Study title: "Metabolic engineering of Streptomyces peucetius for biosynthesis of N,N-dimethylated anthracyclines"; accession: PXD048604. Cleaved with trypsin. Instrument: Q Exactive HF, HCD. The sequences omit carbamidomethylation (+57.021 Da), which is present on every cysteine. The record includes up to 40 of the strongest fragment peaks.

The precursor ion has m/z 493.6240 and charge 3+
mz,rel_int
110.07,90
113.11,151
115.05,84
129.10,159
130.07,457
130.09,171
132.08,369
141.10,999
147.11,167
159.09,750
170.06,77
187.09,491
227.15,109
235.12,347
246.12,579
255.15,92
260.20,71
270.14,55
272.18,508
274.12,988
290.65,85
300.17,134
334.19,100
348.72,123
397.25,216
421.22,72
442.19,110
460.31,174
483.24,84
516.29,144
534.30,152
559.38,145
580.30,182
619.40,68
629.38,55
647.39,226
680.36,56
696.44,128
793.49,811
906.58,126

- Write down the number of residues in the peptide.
  12 residues long.

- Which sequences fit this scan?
  LWSWLPHVSLLK
Posterior probability: 0.99
Other contenders: none found

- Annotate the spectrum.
  793.49 [y7]; 159.09 [immonium W]; 272.18 [a2]; 647.39 [int(PHVSLL)]; 397.25 [y7(2+)]; 460.31 [y4]; 130.09 [y1-NH3]; 147.11 [y1]; 129.10 [y1-H2O]; 534.30 [int(PHVSL)]; 559.38 [y5]; 300.17 [b2]; 696.44 [y6]; 906.58 [y8]; 348.72 [y6(2+)]; 334.19 [int(PHV)]; 110.07 [immonium H]; 421.22 [int(PHVS)]; 260.20 [y2]